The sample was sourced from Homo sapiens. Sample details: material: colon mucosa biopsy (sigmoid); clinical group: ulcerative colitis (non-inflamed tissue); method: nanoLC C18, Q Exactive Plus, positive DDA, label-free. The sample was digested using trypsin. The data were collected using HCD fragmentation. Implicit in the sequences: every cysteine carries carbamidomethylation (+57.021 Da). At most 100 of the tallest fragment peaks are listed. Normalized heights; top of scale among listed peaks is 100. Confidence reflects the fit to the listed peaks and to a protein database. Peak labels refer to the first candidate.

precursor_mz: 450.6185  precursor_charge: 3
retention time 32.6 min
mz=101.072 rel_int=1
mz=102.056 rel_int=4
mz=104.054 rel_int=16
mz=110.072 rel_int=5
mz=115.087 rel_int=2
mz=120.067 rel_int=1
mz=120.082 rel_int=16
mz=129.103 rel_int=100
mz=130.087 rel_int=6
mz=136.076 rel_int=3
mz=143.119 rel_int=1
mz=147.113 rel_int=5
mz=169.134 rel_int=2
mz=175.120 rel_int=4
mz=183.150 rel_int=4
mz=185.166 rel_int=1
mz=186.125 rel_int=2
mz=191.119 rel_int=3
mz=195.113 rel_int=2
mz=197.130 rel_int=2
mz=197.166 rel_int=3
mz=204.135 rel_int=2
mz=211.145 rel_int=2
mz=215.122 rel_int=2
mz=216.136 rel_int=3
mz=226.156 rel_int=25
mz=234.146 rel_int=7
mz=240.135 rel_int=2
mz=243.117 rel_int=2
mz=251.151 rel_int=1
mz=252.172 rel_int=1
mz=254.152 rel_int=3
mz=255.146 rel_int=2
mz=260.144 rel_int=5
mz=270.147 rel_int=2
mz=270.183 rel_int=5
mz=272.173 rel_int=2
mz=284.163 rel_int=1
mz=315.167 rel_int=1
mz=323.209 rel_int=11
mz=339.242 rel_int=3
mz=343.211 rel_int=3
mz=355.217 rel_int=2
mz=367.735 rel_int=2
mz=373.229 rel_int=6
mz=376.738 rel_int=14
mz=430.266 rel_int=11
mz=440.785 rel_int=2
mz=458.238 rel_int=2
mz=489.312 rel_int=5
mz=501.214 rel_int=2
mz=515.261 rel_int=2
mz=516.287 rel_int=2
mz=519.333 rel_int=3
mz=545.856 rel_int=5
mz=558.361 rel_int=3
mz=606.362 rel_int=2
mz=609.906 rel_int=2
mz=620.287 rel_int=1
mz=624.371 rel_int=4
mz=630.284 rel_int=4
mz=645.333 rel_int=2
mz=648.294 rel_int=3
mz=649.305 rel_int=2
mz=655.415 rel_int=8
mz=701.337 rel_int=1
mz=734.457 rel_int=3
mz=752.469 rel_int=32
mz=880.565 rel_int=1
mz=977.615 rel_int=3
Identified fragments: 147.113 is y1 +K, 234.146 is y2 +S, 430.266 is y4 +PV, 558.361 is y5 +K, 655.415 is y6 +P, 752.469 is y7 +P, 376.738 is y7++, 880.565 is y8 +K, 440.785 is y8++, 977.615 is y9 +P, 489.312 is y9++, 545.856 is y10++ +L, 609.906 is y11++ +K, 260.144 is b2 +MK, 373.229 is b3 +L, 129.103 is y1-H2O, 130.087 is y1-NH3, 216.136 is y2-H2O, 734.457 is y7-H2O, 367.735 is y7-H2O++, 243.117 is b2-NH3, 355.217 is b3-H2O, 284.163 is int PVS, 323.209 is int PKP, 339.242 is int KLP, 519.333 is int PPKPV, 606.362 is int PPKPVS, 104.054 is immonium M
Suggested sequence: MKLPKPPKPVSK
P(correct): 99%
Precursor error: +5.3 ppm
Bonds covered: 10 of 11
From protein: HLA class II histocompatibility antigen gamma chain (CD74, P04233)
Residues: 95-106
Organism: Homo sapiens
Precursor neutral mass: 1348.834 Da